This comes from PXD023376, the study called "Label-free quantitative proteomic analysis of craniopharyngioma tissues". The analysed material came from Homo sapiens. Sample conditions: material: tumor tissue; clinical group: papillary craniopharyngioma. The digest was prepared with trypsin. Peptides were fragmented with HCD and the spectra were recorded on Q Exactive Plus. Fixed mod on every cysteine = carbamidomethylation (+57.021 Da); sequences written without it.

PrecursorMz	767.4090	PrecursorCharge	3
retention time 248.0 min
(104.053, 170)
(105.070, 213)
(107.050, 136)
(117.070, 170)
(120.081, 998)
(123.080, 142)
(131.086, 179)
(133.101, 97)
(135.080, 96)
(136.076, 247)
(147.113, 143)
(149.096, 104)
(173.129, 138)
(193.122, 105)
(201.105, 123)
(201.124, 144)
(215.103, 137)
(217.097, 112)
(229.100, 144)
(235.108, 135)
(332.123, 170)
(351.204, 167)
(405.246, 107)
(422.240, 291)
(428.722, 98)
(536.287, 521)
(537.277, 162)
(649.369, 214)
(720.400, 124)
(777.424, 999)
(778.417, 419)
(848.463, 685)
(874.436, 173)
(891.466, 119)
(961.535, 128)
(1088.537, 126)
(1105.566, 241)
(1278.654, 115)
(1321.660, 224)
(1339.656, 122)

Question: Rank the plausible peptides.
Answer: MPPPLPTR[+0.9840]VDFSLAGALNAGFK
Reliability: fairly confident
Also possible: n/a

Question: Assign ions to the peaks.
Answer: immonium M at 104.053, immonium F at 120.081, y1 at 147.113, SL-CO internal at 173.129, a2 at 201.105, SL internal at 201.124, VD internal at 215.103, FS-H2O internal at 217.097, b2 at 229.100, FS internal at 235.108, y3 at 351.204, PPPL internal at 405.246, y4 at 422.240, b5 at 536.287, y6 at 649.369, y7 at 720.400, y8 at 777.424, y9 at 848.463, b8-NH3 at 874.436, b8 at 891.466, y10 at 961.535, b10-NH3 at 1088.537, b10 at 1105.566, b12-H2O at 1321.660, b12 at 1339.656